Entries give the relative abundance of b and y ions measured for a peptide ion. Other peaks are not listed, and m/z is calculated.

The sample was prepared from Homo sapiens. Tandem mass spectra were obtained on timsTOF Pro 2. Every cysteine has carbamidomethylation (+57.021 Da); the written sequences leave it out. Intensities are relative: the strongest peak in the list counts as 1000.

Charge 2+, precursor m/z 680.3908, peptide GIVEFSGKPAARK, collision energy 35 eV
270.181, 873 b3
399.224, 556 b4
542.341, 952 y5
546.292, 159 b5
670.436, 905 y6
690.346, 175 b7
727.457, 968 y7
814.489, 810 y8
961.558, 1000 y9
1057.568, 365 b11
1090.600, 587 y10
1189.669, 365 y11

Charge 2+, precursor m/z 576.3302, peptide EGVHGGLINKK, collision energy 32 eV
389.251, 559 y3
423.199, 1000 b4
480.220, 325 b5
537.242, 364 b6
650.326, 273 b7
672.440, 338 y6
729.462, 416 y7
763.410, 130 b8
866.521, 403 y8
877.453, 130 b9

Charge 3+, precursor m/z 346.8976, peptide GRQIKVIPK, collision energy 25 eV
214.130, 286 b2
244.166, 158 y2
341.722, 384 b6(2+)
342.188, 571 b3
398.264, 519 b7(2+)
455.272, 278 b4
583.367, 1000 b5
584.413, 75 y5
682.436, 316 b6

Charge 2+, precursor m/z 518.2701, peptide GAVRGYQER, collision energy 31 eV
304.162, 250 y2
384.235, 414 b4
432.220, 362 y3
441.257, 216 b5
595.283, 198 y4
604.320, 724 b6
652.305, 1000 y5
732.379, 604 b7
861.421, 689 b8

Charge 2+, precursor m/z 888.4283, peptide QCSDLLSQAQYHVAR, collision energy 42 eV
246.156, 625 y2
289.096, 137 b2
345.224, 1000 y3
482.283, 125 y4
491.155, 125 b4
604.240, 700 b5
645.347, 125 y5
773.405, 750 y6
844.442, 775 y7
972.501, 600 y8
1059.533, 837 y9
1172.617, 438 y10
1285.701, 125 y11
1294.573, 137 b11
1400.728, 837 y12
1487.760, 250 y13

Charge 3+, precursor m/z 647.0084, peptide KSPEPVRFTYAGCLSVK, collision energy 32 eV
333.213, 1000 y3
442.230, 759 b4
446.297, 165 y4
449.229, 924 y8(2+)
603.319, 823 b10(2+)
651.337, 152 y11(2+)
663.349, 304 y6
734.387, 797 y7
749.398, 316 y13(2+)
862.445, 797 y15(2+)
896.956, 861 b16(2+)
897.450, 506 y8
905.961, 696 y16(2+)
998.498, 430 y9
1276.668, 139 b11

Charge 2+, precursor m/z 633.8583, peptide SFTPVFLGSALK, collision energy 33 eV
235.108, 231 b2
260.197, 132 y2
331.234, 253 y3
336.155, 121 b3
418.266, 593 y4
475.287, 670 y5
588.372, 527 y6
735.440, 1000 y7
834.508, 505 y8
931.561, 923 y9
1032.609, 297 y10

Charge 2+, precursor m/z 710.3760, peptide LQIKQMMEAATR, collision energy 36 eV
242.150, 441 b2
276.167, 412 y2
355.234, 147 b3
418.241, 735 y4
483.329, 338 b4
547.283, 809 y5
611.388, 1000 b5
678.324, 868 y6
742.428, 353 b6
809.364, 868 y7
937.423, 574 y8
1065.518, 559 y9
1073.548, 618 b9
1178.602, 147 y10